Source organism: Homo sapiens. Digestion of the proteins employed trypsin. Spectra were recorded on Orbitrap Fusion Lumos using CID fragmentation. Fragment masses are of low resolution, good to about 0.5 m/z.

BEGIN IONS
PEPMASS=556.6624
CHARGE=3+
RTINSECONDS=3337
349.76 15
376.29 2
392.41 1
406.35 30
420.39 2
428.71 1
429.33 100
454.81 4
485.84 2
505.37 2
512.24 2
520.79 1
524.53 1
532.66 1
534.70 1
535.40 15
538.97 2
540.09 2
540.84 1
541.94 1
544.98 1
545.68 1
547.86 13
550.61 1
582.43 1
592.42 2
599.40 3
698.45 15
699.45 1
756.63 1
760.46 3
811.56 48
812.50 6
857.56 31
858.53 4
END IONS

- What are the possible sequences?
  (tmt)-SGPQVIPPASEK(tmt)
Est. probability: 99%
Alternative assignments: none close

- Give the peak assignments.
  - b5++, 349.76
- y1, 376.29
- b6++, 406.35
- y6++, 429.33
- b7++, 454.81
- y8++, 535.40
- b5, 698.45
- b5 iso1, 699.45
- y5, 760.46
- b6, 811.56
- b6 iso1, 812.50
- y6, 857.56
- y6 iso1, 858.53

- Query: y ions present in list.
  y1, y5, y6 and y8.

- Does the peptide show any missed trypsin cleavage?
  None were missed.

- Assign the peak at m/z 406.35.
  At m/z 406.35: b6++, corresponding to the first 6 residues (SGPQVI), charge 2+.